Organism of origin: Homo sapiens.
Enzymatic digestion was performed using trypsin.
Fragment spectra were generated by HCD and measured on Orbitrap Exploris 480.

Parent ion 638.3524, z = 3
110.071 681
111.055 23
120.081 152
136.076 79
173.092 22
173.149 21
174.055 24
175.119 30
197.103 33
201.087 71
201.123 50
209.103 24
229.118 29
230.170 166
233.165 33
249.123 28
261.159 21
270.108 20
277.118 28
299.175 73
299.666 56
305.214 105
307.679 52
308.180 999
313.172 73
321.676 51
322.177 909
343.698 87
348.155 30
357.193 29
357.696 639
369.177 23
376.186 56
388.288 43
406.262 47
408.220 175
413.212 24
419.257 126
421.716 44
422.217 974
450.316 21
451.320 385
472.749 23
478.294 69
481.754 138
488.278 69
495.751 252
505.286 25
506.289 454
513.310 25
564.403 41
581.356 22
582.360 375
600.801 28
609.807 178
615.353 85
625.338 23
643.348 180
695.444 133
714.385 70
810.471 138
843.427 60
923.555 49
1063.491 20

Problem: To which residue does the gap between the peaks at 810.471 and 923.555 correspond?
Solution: A difference of 113.084 is observed; it matches leucine or isoleucine (L/I), residue mass 113.084.

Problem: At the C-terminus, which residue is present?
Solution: K, lysine.

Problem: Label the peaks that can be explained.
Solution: imm(H) at 110.071, imm(F) at 120.081, int AE-CO at 173.092, int AE at 201.087, int LD-CO at 201.123, int HA at 209.103, int LD at 229.118, int FL-CO at 233.165, int EF-CO at 249.123, int FL at 261.159, int EF at 277.118, tag ion at 305.214, b3-H2O++ at 313.172, b3++ at 322.177, int AEF at 348.155, b4++ at 357.696, int FLD at 376.186, b5-H2O++ at 413.212, b1 at 419.257, b5++ at 422.217, y1 at 451.320, a2 at 478.294, b2-H2O at 488.278, b6++ at 495.751, b2 at 506.289, y2 at 582.360, b8-H2O++ at 600.801, b8++ at 609.807, a3 at 615.353, b3-H2O at 625.338, b3 at 643.348, y3 at 695.444, b4 at 714.385, y4 at 810.471, b5 at 843.427, y5 at 923.555

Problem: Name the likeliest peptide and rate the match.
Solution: (tmtpro)-NSHAEFLDIMK(tmtpro)
Reliability: 0.99